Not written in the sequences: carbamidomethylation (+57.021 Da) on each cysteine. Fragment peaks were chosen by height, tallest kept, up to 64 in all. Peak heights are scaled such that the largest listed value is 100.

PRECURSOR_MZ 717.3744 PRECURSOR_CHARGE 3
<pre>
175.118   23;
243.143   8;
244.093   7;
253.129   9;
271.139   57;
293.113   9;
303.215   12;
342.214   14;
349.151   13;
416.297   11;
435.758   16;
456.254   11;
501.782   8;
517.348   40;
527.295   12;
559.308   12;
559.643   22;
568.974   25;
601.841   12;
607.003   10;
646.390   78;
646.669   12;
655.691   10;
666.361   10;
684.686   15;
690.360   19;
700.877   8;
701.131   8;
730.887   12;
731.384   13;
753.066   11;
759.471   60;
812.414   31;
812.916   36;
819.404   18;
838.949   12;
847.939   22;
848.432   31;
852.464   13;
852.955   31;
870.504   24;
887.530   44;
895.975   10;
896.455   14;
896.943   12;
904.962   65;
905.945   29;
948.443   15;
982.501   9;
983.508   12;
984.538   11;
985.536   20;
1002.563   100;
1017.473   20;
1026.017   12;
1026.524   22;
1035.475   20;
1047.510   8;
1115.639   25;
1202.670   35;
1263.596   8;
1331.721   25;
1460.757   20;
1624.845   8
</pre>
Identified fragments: y1+ +R (175.12) | y2+ +K (303.22) | y3+ +L (416.30) | y4+ +T (517.35) | y5+ +E (646.39) | y6+ +L (759.47) | y7+ +Q (887.53) | y8+ +D (1002.56) | y8++ (501.78) | y9+ +L (1115.64) | y10+ +S (1202.67) | y10++ (601.84) | y11+ +E (1331.72) | y11++ (666.36) | y12+ +E (1460.76) | y12++ (730.89) | y13++ +Y (812.41) | y14++ +A (847.94) | y15++ +N (904.96) | y16++ +K(gg) (1026.02) | b2+ +VK(gg) (342.21) | b3+ +N (456.25) | b4+ +A (527.30) | b5+ +Y (690.36) | b6+ +E (819.40) | b7+ +E (948.44) | b8+ +S (1035.48) | b10+ +LD (1263.60) | y7-NH3+ (870.50) | y7-NH3++ (435.76) | y8-H2O+ (984.54) | y8-NH3+ (985.54) | y15-NH3++ (896.46) | b8-H2O+ (1017.47) | internal-DQ (244.09) | internal-YE (293.11) | internal-NAY (349.15) | y12++ 13C (731.38) | y13++ 13C (812.92) | y16++ 13C (1026.52)
Possible sequences:
#1 VK(gg)NAYEESLDQLETLKR [almost certain, 99%]
Modified residues: a diglycine remnant of ubiquitin on K2; Formula: C92H152N26O33; Calculated mass: 2149.1015 Da; Precursor error: -0.1 ppm; Explained intensity: 72%; Backbone bonds with an ion: 16 of 16; Taxon: Mus musculus; Residues whose order the peaks leave open: none

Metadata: The biological source of the sample is Mus musculus. Recorded for this sample: material: tibialis anterior muscle (pooled); extract: diGly (K-ε-GG) ubiquitin remnant peptide enrichment. The peptides come from proteins digested with trypsin. Note that the data were acquired on Orbitrap Fusion Lumos with HCD fragmentation.